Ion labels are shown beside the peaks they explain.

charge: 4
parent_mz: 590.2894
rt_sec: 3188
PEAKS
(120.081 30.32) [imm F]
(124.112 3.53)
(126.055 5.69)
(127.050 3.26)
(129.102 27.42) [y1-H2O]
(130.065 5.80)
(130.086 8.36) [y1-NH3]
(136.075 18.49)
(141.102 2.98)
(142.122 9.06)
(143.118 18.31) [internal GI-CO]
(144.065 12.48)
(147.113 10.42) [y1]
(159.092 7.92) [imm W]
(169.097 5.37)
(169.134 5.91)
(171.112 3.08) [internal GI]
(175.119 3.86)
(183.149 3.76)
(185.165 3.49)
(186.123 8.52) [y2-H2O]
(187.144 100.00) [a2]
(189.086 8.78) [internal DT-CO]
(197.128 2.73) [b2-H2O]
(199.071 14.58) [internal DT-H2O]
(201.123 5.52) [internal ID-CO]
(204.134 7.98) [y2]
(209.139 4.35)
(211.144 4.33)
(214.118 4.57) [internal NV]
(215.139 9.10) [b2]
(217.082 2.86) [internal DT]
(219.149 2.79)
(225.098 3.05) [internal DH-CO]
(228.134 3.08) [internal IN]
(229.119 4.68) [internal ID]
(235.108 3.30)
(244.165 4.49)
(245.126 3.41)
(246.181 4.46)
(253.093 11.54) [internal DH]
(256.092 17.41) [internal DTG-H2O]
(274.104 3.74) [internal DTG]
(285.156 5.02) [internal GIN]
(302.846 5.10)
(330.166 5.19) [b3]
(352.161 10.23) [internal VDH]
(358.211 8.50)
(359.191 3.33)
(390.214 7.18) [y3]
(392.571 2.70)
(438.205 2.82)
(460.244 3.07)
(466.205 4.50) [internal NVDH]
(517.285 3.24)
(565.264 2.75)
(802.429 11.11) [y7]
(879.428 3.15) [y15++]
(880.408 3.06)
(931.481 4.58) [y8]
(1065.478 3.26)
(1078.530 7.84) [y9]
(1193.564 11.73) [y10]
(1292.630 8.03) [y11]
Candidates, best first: {"TIDTGINVDHVDFEGRAQWGK": "very strong"}
PTMs: none; Calculated monoisotopic mass: 2357.1400 Da; Precursor error: -4.9 ppm; Intensity explained: 73%; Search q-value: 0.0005; Measured neutral mass: 2357.128 Da; Residues the ladder does not order: T1-I2, T4-I6, N7-H10, G15-Q18

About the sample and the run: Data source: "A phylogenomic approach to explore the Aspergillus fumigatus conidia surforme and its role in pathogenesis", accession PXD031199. Experimental condition: material: conidial surface peptides (trypsin shaving); medium: potato dextrose agar. Protein cleavage by trypsin. The measurements were made on Q Exactive HF.